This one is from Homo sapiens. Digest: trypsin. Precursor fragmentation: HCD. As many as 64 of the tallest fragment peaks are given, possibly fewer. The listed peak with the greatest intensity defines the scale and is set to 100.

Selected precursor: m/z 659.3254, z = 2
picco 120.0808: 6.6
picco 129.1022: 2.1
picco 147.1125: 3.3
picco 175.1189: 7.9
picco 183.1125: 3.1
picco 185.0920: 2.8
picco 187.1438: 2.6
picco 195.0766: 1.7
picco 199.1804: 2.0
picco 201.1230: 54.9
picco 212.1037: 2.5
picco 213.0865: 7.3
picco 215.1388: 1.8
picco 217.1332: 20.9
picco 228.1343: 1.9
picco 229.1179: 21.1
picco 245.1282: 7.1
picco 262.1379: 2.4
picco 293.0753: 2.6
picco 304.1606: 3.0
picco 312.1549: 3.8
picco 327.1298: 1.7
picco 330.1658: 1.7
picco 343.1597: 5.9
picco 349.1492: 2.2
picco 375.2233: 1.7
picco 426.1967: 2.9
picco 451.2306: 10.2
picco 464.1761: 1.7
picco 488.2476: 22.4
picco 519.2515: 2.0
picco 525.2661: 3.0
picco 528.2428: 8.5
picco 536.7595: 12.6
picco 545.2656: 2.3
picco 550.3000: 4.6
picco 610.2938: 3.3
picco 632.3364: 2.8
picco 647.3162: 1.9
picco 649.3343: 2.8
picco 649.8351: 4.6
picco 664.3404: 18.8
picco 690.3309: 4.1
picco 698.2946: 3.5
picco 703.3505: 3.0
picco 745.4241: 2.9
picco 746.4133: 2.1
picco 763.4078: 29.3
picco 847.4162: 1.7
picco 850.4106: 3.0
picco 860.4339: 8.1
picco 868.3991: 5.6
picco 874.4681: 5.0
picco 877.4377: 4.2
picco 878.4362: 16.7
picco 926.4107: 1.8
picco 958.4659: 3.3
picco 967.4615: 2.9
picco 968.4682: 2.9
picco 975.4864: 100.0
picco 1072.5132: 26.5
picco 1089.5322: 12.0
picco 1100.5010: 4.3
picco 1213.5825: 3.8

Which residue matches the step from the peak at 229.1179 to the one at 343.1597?
The residue matching the gap of 114.0418 is asparagine (N), residue mass 114.0429.

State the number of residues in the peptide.
Residues: 11.

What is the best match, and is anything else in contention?
* DLNPDVNVFQ[+0.9840]R (prob. 0.99)

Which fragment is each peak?
imm(F): 120.0808
y1+: 175.1189
internal PD-CO: 185.0920
a2+: 201.1230
internal NP: 212.1037
internal PD: 213.0865
internal LN: 228.1343
b2+: 229.1179
y2+: 304.1606
internal PDV: 312.1549
internal NPD: 327.1298
b3+: 343.1597
internal NPDV: 426.1967
y3+: 451.2306
y8++: 488.2476
internal PDVNV: 525.2661
y9-NH3++: 536.7595
y9++: 545.2656
y4+: 550.3000
y5-NH3+: 647.3162
y5+: 664.3404
y6+: 763.4078
y7+: 878.4362
y8-NH3+: 958.4659
y8+: 975.4864
y9-NH3+: 1072.5132
y9+: 1089.5322

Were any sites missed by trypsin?
No missed cleavages.